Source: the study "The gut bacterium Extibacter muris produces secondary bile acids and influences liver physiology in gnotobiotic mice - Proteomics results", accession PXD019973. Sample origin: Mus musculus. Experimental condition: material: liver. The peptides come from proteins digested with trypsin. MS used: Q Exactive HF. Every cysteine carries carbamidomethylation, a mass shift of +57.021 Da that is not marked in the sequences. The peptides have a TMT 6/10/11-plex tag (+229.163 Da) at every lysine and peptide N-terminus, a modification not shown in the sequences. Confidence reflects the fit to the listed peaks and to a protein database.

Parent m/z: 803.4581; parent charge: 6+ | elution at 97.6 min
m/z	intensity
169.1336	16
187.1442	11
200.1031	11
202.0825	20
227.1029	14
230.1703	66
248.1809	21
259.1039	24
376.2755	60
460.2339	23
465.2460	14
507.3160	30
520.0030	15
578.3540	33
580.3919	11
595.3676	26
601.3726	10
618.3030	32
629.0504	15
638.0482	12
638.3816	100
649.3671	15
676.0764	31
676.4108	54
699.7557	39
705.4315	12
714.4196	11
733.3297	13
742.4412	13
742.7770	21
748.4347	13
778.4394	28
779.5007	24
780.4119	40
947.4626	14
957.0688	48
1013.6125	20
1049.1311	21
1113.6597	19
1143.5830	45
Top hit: KQSKPVTTPEEIAQVATISANGDKDIGNIISDAMK
Est. probability: 0.90
Alternative assignments: none
Molecular formula: C196[13C]20H365N48[15N]5O66S; Theoretical neutral mass: 4814.7078 Da; Error: -0.6 ppm; Matched intensity: 65%; Cleavages seen: 11 of 34; Precursor neutral mass: 4814.705 Da; Residues the ladder does not order: K1-K4, P5-T8, P9-E10, V15-I30, S31-D32
Matched peaks:
| m/z | ion |
|---|---|
| 376.2755 | y1 |
| 507.3160 | y2 |
| 578.3540 | y3 |
| 780.4119 | y5 |
| 580.3919 | b4 2+ |
| 779.5007 | b8 2+ |
| 520.0030 | b8 3+ |
| 595.3676 | b10 3+ |
| 957.0688 | b11 2+ |
| 638.3816 | b11 3+ |
| 1013.6125 | b12 2+ |
| 676.0764 | b12 3+ |
| 1049.1311 | b13 2+ |
| 699.7557 | b13 3+ |
| 742.4412 | b14 3+ |
| 200.1031 | internal AQ |
| 227.1029 | internal PE |
| 230.1703 | whole tag |
| 676.4108 | b12 3+ iso1 |
| 742.7770 | b14 3+ iso1 |